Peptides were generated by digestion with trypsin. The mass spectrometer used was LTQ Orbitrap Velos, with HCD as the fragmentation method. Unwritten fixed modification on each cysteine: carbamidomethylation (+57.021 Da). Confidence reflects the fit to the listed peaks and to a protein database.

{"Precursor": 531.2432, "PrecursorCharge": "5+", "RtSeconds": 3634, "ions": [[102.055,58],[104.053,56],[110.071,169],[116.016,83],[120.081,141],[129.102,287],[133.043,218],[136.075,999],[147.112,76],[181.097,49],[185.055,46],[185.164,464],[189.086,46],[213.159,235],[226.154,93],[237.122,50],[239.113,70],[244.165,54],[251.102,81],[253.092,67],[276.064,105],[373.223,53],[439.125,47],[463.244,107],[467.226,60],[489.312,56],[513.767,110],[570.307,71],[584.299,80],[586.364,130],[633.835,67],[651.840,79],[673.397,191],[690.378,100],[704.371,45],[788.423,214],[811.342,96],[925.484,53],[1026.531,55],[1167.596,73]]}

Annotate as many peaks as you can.
imm(H) 110.071, imm(F) 120.081, y1-H2O 129.102, imm(C(cam)) 133.043, imm(Y) 136.075, y1 147.112, b2 226.154, internal TH 239.113, internal HD 253.092, internal CD 276.064, b3 373.223, internal YCD 439.125, y8 2+ 463.244, internal LTHD 467.226, y4 489.312, y9 2+ 513.767, y10 2+ 570.307, y5 586.364, y11 2+ 651.840, y6 673.397, y7 788.423, b6 811.342, y8 925.484, y9 1026.531

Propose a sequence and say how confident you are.
PKFYCDYCDTYLTHDSPSVRK
Confidence: very strong, 99%
Could also be: none

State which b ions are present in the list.
b2, b3 and b6.

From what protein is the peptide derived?
U1 small nuclear ribonucleoprotein C (SNRPC, P09234), residues 2 to 22.

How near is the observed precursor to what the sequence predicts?
The calculated m/z comes out at 531.2430, for an error of +0.4 ppm.